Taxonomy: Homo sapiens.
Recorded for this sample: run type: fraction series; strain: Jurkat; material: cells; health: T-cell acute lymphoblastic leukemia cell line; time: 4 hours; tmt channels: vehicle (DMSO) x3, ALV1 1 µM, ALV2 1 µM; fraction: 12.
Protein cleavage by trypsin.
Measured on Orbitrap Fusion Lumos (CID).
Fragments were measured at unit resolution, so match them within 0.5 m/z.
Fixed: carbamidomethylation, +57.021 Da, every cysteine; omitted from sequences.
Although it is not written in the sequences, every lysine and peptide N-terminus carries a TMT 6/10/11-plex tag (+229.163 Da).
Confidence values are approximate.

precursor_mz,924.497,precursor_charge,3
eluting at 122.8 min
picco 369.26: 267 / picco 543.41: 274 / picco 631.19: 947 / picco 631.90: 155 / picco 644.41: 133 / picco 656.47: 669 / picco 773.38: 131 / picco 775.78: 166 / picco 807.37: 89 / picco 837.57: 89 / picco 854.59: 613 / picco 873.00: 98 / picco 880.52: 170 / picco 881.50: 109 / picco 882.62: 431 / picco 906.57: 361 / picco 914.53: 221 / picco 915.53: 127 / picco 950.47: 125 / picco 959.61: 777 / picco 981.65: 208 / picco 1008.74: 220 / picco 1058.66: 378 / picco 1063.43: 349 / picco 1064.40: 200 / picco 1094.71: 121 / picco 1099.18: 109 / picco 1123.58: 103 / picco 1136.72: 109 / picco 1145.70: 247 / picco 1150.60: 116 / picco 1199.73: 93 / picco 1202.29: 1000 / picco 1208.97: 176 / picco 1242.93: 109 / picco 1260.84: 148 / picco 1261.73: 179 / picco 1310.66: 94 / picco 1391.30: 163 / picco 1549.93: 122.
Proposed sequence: EALLPTPGPPASTDTLSSSTHLPPR
Reliability: 90%
Calculated monoisotopic mass: 2770.4704 Da | Backbone bonds with an ion: 10 of 24 | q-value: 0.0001 | Protein: RNA polymerase II elongation factor ELL (ELL, P55199) | Location: 363-387
Assignments: 369.26 -> y3; 543.41 -> b3; 656.47 -> b4; 807.37 -> y7; 837.57 -> b6-NH3; 854.59 -> b6; 882.62 -> y17++; 959.61 -> y19++; 981.65 -> y9; 1008.74 -> b8; 1058.66 -> y21++; 1094.71 -> y10; 1136.72 -> b21-H2O++; 1145.70 -> b21++; 1202.29 -> b22++; 1310.66 -> y12